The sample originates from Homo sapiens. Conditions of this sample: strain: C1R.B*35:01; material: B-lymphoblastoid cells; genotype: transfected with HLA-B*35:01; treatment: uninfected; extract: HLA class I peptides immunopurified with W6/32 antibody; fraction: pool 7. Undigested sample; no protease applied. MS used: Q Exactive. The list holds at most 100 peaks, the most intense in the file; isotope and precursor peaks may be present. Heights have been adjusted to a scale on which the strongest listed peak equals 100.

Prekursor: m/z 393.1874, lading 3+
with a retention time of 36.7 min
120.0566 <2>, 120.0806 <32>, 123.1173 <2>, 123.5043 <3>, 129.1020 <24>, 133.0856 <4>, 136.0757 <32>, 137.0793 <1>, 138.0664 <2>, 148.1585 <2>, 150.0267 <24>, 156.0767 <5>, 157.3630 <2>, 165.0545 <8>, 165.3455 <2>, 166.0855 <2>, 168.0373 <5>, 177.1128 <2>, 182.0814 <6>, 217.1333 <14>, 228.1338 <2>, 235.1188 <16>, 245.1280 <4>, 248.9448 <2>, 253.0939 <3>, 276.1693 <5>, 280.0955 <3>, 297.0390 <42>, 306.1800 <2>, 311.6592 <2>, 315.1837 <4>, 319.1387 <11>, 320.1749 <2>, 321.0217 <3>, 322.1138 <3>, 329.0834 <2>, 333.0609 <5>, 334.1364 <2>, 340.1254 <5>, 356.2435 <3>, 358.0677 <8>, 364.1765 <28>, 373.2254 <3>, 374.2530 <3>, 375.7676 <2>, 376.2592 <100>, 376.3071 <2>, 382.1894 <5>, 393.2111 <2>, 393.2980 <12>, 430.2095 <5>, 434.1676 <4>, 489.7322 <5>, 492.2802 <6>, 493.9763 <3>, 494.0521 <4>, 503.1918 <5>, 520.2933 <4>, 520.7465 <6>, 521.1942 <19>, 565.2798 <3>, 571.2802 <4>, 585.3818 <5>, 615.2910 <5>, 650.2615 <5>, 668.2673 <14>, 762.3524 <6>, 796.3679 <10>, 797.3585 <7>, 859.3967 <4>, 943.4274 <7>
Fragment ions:
* 182.0814 = y1 +Y
* 319.1387 = y2 +H
* 434.1676 = y3 +D
* 521.1942 = y4 +S
* 668.2673 = y5 +F
* 796.3679 = y6 +K
* 943.4274 = y7 +F
* 520.7465 = y8^2 +P
* 235.1188 = b2 +HP
* 382.1894 = b3 +F
* 859.3967 = b7
* 430.2095 = b7^2
* 503.1918 = y4-H2O
* 650.2615 = y5-H2O
* 364.1765 = b3-H2O
* 492.2802 = b4-H2O
* 320.1749 = b5-H2O^2
* 489.7322 = b8-H2O^2
* 322.1138 = internal SDH-H2O
* 340.1254 = internal SDH
* 373.2254 = internal PFK
* 520.2933 = internal PFKF
* 120.0806 = immonium F
* 136.0757 = immonium Y
* 137.0793 = immonium Y iso1
Sequence: HPFKFSDHY (firm)
Mods: none; Molecular formula: C57H72N14O14; Error: +4.3 ppm; Share of listed intensity explained: 40%; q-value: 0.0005; Organism: Homo sapiens